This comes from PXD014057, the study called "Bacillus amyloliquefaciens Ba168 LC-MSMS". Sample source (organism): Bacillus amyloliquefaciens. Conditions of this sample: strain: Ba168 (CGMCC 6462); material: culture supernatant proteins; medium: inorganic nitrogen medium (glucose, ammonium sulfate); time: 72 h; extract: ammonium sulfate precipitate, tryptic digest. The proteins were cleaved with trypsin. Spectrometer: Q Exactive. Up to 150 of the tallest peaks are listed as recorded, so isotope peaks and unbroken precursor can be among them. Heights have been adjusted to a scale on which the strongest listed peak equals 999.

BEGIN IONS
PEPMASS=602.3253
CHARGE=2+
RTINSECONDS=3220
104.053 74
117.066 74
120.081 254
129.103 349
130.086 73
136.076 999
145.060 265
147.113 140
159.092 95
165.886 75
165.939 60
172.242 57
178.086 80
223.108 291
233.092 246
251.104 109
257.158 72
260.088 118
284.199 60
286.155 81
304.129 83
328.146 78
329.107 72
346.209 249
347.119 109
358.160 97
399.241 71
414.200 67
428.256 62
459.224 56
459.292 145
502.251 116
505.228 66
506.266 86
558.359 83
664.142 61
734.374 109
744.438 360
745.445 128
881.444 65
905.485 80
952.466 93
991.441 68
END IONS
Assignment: SGDSLWVIAQK
P(correct): 0.90
Modifications: none
Chemical formula: C54H86N14O17
Theoretical neutral mass: 1202.6295 Da
Precursor mass error: +5.4 ppm
Peak annotations: 744.438 -> y6+, 129.103 -> y1-H2O+, 145.060 -> b2+, 346.209 -> y3+, 459.292 -> y4+, 147.113 -> y1+, 745.445 -> y6+ 13C, 260.088 -> b3+, 347.119 -> b4+, 159.092 -> immonium W, 558.359 -> y5+, 117.066 -> a2+, 130.086 -> y1-NH3+, 257.158 -> y2-H2O+, 329.107 -> b4-H2O+, 399.241 -> int(LWV)